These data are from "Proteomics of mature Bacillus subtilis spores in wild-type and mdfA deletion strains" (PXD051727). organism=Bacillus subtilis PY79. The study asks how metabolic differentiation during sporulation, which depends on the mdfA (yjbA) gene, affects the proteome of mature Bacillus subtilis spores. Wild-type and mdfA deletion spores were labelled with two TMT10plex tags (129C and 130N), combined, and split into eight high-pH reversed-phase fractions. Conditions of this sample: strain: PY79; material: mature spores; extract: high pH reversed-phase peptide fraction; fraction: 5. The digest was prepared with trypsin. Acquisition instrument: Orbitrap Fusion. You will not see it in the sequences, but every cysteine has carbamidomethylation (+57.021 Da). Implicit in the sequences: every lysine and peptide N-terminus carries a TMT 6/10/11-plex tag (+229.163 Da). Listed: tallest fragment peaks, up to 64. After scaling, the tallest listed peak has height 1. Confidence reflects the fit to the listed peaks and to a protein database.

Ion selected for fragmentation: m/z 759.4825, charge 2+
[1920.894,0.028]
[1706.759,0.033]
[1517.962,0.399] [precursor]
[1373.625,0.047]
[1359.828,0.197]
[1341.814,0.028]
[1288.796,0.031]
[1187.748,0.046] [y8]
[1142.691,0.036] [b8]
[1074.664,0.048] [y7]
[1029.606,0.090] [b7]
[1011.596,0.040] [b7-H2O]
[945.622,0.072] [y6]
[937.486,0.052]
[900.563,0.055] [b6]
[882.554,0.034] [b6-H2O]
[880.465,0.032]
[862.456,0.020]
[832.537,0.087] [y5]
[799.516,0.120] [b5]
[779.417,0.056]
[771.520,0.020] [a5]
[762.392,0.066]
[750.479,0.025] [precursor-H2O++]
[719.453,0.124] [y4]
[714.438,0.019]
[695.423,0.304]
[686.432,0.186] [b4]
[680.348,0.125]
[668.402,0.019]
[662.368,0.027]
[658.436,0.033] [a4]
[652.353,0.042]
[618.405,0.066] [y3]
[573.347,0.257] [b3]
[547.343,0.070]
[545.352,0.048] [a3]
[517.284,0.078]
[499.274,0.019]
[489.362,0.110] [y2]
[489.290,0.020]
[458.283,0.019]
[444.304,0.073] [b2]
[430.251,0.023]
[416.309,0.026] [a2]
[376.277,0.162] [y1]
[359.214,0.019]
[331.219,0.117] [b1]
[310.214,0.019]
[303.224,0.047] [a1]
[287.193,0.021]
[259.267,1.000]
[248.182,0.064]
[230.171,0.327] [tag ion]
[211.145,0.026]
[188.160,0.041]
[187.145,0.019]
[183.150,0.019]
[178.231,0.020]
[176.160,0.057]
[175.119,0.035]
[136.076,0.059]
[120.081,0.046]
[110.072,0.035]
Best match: TLELLTELK
Match confidence: near certain, 99%
Mods: only the fixed ones
Formula: C64[13C]8H126N12[15N]2O20
Precursor error: +1.5 ppm
Share of listed intensity explained: 48%
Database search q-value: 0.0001
Taxon: Bacillus subtilis
Precursor neutral mass: 1516.950 Da
Residues the ladder does not order: none